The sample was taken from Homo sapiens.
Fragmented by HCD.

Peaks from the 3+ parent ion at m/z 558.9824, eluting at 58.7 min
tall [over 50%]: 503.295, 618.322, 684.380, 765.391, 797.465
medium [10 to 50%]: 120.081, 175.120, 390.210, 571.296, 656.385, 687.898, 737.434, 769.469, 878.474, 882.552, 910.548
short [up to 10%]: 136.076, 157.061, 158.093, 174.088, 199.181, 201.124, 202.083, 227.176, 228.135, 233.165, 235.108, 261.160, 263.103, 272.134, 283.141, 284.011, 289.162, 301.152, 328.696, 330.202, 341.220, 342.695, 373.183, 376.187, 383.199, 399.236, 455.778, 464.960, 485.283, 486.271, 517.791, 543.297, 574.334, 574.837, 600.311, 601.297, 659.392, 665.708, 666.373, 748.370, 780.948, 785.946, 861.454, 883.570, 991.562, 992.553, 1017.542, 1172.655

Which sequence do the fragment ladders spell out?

The precursor appears at m/z 558.9824 with charge 3+; its neutral mass is 1673.925 Da.

y series, C-terminal residue first, counted from water plus a proton (19.018):
y1 175.120: +156.102 = R
y2 289.162: +114.042 = N
y3 390.210: +101.048 = T
y4 503.295: +113.085 = L/I
y5 618.322: +115.027 = D
y6 765.391: +147.069 = F
y7 878.474: +113.083 = L/I
y8 991.562: +113.088 = L/I
The gap from the last y ion to the whole peptide (MH+) is 683.37, which corresponds to an unassigned stretch

b series | from N-terminus | start H+ (1.007):
b 571.296: +570.289 = an unassigned stretch
b 684.380: +113.084 = L/I
b 797.465: +113.085 = L/I
b 910.548: +113.083 = L/I
b 1172.655: +262.107 = a gap that may be D + F (this step gives no order)

Result: [570.289 Da]LLLFDLTNR, incomplete where a mass is shown. I and L are not distinguished.

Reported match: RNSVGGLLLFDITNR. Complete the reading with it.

RNSVGG accounts for the 570.289 gap (calc. 570.287).
Whole peptide: calculated 1673.921 Da, measured 1673.925.

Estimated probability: 0.99
Peaks accounted for: 175.120: y1+; 289.162: y2+; 390.210: y3+; 503.295: y4+; 618.322: y5+; 765.391: y6+; 383.199: y6++; 878.474: y7+; 991.562: y8+; 571.296: b6+; 684.380: b7+; 342.695: b7++; 797.465: b8+; 399.236: b8++; 910.548: b9+; 455.778: b9++; 1172.655: b11+; 158.093: y1-NH3+; 272.134: y2-NH3+; 373.183: y3-NH3+; 485.283: y4-H2O+; 486.271: y4-NH3+; 600.311: y5-H2O+; 601.297: y5-NH3+; 301.152: y5-NH3++; 748.370: y6-NH3+; 861.454: y7-NH3+; 666.373: b7-H2O+; 543.297: a6+; 656.385: a7+; 769.469: a8+; 882.552: a9+; 174.088: internal NS-CO; 199.181: internal LL-CO; 202.083: internal NS; 227.176: internal LL; 228.135: internal GGL; 233.165: internal LF-CO; 235.108: internal FD-CO; 261.160: internal LF; 263.103: internal FD; 341.220: internal GGLL; 376.187: internal LFD; 120.081: imm. F